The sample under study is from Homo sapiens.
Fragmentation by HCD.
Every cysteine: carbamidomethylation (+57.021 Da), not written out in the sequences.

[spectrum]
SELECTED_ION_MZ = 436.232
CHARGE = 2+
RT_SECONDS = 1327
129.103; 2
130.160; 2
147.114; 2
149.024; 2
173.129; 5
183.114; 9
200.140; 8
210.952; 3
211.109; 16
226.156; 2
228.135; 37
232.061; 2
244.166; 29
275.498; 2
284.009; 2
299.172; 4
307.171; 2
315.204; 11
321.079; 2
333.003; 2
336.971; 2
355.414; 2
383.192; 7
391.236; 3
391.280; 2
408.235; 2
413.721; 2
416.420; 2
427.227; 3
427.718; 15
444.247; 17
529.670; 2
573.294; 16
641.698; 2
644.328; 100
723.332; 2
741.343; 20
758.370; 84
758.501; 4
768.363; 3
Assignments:
ion	m/z
y1 +K	147.114
y2 +P	244.166
y3 +A	315.204
y4 +E	444.247
y5 +E	573.294
y6 +A	644.328
y7 +N	758.370
b2 +IN	228.135
b3 +A	299.172
y1-H2O	129.103
y2-H2O	226.156
y7-NH3	741.343
b2-NH3	211.109
a2	200.140
precursor-H2O++	427.227
precursor-NH3++	427.718
Peptide candidates:
- INAEEAPK - confident, 99%
PTMs: none | Formula: C37H62N10O14 | Calculated mass: 870.4447 Da | Share of listed intensity explained: 85% | Species: Homo sapiens